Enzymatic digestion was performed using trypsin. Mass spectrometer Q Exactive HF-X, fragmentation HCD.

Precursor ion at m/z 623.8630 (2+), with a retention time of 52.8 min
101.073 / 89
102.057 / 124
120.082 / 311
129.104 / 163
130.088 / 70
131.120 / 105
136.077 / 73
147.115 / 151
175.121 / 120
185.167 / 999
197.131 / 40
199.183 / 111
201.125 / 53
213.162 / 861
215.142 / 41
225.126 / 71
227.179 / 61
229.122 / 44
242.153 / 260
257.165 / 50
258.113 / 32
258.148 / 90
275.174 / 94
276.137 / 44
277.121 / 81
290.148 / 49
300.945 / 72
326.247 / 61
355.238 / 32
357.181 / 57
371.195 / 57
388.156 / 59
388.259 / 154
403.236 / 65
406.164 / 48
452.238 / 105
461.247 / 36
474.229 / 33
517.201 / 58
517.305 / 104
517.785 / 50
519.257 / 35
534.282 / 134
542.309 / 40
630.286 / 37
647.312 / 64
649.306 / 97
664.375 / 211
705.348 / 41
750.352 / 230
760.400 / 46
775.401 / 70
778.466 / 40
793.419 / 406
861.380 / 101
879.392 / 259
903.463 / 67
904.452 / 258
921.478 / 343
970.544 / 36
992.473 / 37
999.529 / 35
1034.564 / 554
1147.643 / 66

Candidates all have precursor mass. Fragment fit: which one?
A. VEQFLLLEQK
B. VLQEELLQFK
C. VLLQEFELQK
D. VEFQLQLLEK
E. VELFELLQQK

Candidate C: VLLQEFELQK.

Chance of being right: 0.99
Peak annotations: 185.167 -> a2, 213.162 -> b2, 1034.564 -> y8, 793.419 -> y6, 921.478 -> y7, 120.082 -> Imm-F, 242.153 -> int. LQ, 904.452 -> y7-NH3, 664.375 -> y5, 129.104 -> y1-H2O, 388.259 -> y3, 147.115 -> y1, 102.057 -> Imm-E, 199.183 -> int. LL-CO, 452.238 -> y7-H2O++, 517.305 -> y4, 275.174 -> y2, 258.148 -> y2-NH3, 101.073 -> Imm-Q, 277.121 -> int. EF, 130.088 -> y1-NH3, 775.401 -> y6-H2O, 903.463 -> y7-H2O, 1147.643 -> y9, 326.247 -> b3, 227.179 -> int. LL, 388.156 -> int. EFE-H2O, 371.195 -> int. LQE, 257.165 -> y2-H2O, 517.785 -> y8++, 406.164 -> int. EFE, 461.247 -> y7++, 355.238 -> int. LLQ, 258.113 -> int. QE
Likely also present: TDKEFEEIETDMLDR [z=3] - 175.121 -> y1, 290.148 -> y2, 403.236 -> y3, 474.229 -> b4, 649.306 -> y5, 750.352 -> y6, 992.473 -> b8